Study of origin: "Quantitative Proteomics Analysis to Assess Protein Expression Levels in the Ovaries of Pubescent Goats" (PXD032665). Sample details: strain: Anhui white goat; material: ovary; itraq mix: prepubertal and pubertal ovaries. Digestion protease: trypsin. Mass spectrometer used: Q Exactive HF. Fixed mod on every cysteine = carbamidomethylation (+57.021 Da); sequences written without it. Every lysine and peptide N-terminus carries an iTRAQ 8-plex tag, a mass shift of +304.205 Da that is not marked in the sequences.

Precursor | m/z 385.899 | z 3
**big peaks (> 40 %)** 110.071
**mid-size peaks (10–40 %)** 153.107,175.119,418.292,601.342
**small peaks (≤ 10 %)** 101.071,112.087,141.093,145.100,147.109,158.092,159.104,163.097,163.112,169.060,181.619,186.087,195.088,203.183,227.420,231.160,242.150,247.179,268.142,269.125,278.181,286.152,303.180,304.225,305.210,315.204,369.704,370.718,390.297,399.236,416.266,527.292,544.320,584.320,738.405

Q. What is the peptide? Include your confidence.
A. LHGQLQR (prob. 99%)

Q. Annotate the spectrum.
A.
175.12  y1
303.18  y2
416.27  y3
544.32  y4
601.34  y5
738.41  y6
369.70  y6(2+)
418.29  b1
278.18  b2(2+)
370.72  b4(2+)
158.09  y1-NH3
286.15  y2-NH3
399.24  y3-NH3
527.29  y4-NH3
584.32  y5-NH3
390.30  a1
186.09  int. GQ
195.09  int. HG
242.15  int. QL
101.07  immonium Q
110.07  immonium H
112.09  immonium R-NH3

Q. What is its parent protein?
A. Exportin-4 (XPO4, A0A452EUI0), residues 501 to 507; the same sequence is also encoded elsewhere (other genes: 2).